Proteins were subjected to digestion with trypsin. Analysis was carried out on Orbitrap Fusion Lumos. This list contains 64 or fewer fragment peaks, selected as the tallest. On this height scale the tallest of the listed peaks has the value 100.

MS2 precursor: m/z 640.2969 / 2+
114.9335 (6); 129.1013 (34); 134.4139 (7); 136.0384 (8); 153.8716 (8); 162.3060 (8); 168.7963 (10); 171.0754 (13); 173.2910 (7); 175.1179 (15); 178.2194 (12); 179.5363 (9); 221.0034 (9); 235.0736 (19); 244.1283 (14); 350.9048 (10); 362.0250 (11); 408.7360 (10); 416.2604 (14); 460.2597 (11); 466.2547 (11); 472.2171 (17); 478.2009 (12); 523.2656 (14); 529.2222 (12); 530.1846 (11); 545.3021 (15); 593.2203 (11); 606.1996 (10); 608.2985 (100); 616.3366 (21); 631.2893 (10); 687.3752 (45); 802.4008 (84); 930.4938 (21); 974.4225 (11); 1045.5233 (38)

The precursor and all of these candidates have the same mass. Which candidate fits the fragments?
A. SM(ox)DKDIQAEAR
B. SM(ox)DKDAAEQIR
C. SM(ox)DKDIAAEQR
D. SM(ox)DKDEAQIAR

The answer is B, SM(ox)DKDAAEQIR. Counting the matched b and y ions gives 9 for A, 11 for B, 9 for C and 9 for D.

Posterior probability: 0.99
Peaks accounted for:
mz,ion
171.0754,b2-CH4SO
175.1179,y1
235.0736,b2
244.1283,DK internal
416.2604,y3
523.2656,y9++
529.2222,b5-CH4SO
545.3021,y4
593.2203,b5
608.2985,parent-CH4SO++
616.3366,y5
631.2893,parent-H2O++
687.3752,y6
802.4008,y7
930.4938,y8
1045.5233,y9